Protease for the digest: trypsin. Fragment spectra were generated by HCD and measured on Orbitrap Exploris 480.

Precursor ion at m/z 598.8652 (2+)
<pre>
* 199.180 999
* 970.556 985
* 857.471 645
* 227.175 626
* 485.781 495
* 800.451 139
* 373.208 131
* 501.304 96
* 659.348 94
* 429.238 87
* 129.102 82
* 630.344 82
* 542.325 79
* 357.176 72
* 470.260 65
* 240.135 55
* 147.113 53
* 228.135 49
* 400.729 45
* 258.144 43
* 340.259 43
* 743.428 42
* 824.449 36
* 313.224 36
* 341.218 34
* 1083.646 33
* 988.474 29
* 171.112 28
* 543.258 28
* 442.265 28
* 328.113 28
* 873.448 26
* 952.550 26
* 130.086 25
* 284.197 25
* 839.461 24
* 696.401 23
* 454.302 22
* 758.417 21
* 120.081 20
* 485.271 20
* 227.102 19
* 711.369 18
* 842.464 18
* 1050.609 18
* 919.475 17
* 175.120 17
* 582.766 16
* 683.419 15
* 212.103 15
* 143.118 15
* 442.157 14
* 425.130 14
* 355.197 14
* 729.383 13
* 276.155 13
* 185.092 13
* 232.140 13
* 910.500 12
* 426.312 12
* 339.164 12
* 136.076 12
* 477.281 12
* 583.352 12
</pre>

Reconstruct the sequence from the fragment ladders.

For precursor m/z 598.8652 and charge 2+: neutral mass 1195.716 Da.

Series: y; read from: C-terminus; start: water plus a proton (19.018):
y1 147.113: +128.095 = K
y2 276.155: +129.042 = E
y3 373.208: +97.053 = P
y4 501.304: +128.096 = K
y5 630.344: +129.040 = E
y6 743.428: +113.084 = L/I
y7 800.451: +57.023 = G
y8 857.471: +57.020 = G
y9 970.556: +113.085 = L/I
y10 1083.646: +113.090 = L/I
From the last y ion up to MH+: 113.08 = L/I

The b series is read from the N-terminus and starts from a proton (1.007):
b2 227.175: +226.168 = a mass that would fit L/I + L/I
b3 340.259: +113.084 = L/I
b? 454.302: +114.043 = a mass that would fit N, or G + G
b? 1050.609: +596.307 = a stretch that the mass alone does not identify
From the last b ion up to MH+ less water: 128.10 = K

The peptide in the match is LILGGLEKPEK, at 1195.718 Da by calculation. The steps do not tell L from I, so the letters chosen there are not shown by the ladders.

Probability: 0.99
Assignments:
y1-H2O 129.102
y1-NH3 130.086
int. LG-CO 143.118
y1 147.113
int. LG 171.112
a2 199.180
int. PE 227.102
b2 227.175
int. LGG 228.135
y2-H2O 258.144
y2 276.155
int. ILG 284.197
b3 340.259
int. ILGG 341.218
y3-H2O 355.197
int. GGLE 357.176
y3 373.208
y7++ 400.729
y8++ 429.238
b5 454.302
y9++ 485.781
y4 501.304
y10++ 542.325
y5 630.344
y6 743.428
y7 800.451
y8-H2O 839.461
y8 857.471
y9-H2O 952.550
y9 970.556
b10 1050.609
y10 1083.646